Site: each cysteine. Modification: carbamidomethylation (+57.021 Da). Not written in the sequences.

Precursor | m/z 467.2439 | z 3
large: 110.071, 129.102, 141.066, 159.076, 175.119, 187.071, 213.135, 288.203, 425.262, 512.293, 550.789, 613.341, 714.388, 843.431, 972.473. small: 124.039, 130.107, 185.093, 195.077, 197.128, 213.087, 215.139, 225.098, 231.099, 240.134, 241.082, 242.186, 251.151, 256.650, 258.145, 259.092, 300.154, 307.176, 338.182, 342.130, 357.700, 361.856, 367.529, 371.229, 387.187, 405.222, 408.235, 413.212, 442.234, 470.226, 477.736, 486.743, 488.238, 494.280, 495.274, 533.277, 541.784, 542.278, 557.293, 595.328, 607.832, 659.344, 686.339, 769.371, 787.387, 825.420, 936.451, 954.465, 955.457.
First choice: GEIKEETTSHLR
Probability correct: 99%
Chemical formula: C58H98N18O22 | Monoisotopic mass: 1398.7103 Da | Bonds covered: 10 of 11 | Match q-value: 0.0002 | Residues the ladder does not order: G1-E2
Assignments:
110.071 → imm(H)
159.076 → a2
175.119 → y1
187.071 → b2
213.087 → ET-H2O internal
213.135 → y3^2
225.098 → SH internal
231.099 → ET internal
240.134 → KE-H2O internal
241.082 → EE-H2O internal
242.186 → IK internal
251.151 → HL internal
256.650 → y4^2
258.145 → KE internal
259.092 → EE internal
288.203 → y2
300.154 → b3
307.176 → y5^2
338.182 → SHL internal
357.700 → y6^2
367.529 → y9^3
371.229 → EIK internal
387.187 → KEE internal
405.222 → y10^3
408.235 → y3-NH3
413.212 → y7-H2O^2
425.262 → y3
477.736 → y8-H2O^2
486.743 → y8^2
488.238 → b9^2
494.280 → y4-H2O
495.274 → y4-NH3
512.293 → y4
541.784 → y9-H2O^2
542.278 → y9-NH3^2
550.789 → y9^2
557.293 → b5
595.328 → y5-H2O
613.341 → y5
686.339 → b6
714.388 → y6
769.371 → b7-H2O
787.387 → b7
825.420 → y7-H2O
843.431 → y7
954.465 → y8-H2O
955.457 → y8-NH3
972.473 → y8

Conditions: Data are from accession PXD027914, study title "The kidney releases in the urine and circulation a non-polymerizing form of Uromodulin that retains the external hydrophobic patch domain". This sample is of Homo sapiens origin. Conditions of this sample: material: urine; method: Orbitrap Exploris 480, FAIMS 3 compensation voltages, 180 min gradient. The protease used was trypsin. Fragmentation method: HCD.